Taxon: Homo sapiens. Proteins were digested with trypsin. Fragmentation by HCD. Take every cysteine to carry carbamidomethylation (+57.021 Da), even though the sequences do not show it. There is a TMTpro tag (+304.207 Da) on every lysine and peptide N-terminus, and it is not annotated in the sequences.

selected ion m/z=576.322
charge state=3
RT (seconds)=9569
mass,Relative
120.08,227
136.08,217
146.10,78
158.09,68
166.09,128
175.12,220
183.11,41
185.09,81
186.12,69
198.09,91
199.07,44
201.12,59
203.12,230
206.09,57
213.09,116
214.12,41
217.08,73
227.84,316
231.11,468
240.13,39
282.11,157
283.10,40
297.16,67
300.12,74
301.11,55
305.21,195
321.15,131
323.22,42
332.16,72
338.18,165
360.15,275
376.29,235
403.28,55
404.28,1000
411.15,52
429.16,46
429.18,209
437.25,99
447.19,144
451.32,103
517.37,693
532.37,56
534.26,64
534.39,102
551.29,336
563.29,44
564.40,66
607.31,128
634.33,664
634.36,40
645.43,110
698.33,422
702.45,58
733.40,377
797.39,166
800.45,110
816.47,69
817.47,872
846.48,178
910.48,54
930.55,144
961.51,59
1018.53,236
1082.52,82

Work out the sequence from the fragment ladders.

At charge 3+, a precursor m/z of 576.322 gives a neutral mass of 1725.944 Da.

y series (read from the C-terminus; start 19.018, water plus a proton):
y1 175.12: +156.10 = R
y2 338.18: +163.06 = Y
y3 437.25: +99.07 = V
y4 551.29: +114.04 = N
y5 698.33: +147.04 = M(+15.99)
y6 797.39: +99.06 = V
y7 910.48: +113.09 = L/I
y9 1082.52: +172.04 = maybe D + G; order not shown
From the final y ion to the full peptide (MH+): 644.43 = an open gap

b series, read from the N-terminus, beginning at a proton (1.007):
b1 404.28: +403.27 = V with the terminal +304.21
b2 517.37: +113.09 = L/I
b3 645.43: +128.06 = Q
b4 702.45: +57.02 = G
b5 817.47: +115.02 = D
b6 930.55: +113.08 = L/I

Calculated mass 1725.941 Da; matched peptide VLQGDLVM(ox)NVYR. Note that the steps do not separate L from I.

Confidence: high
Fragment matches:
b1+	404.28
b5+	817.47
b2+	517.37
y5-CH4SO+	634.33
y5+	698.33
y6-CH4SO+	733.40
y4+	551.29
y9-CH4SO+	1018.53
a1+	376.29
y1+	175.12
imm(Y)	136.08
whole tag	305.21
y7-CH4SO+	846.48
y6+	797.39
y2+	338.18
b6+	930.55
y2-NH3+	321.15
b3+	645.43
b5-NH3+	800.45
y3+	437.25
y9+	1082.52
NV-CO internal	186.12
y1-NH3+	158.09
y4-NH3+	534.26
y8-CH4SO+	961.51
b4+	702.45
QGD internal	301.11
y7+	910.48
NV internal	214.12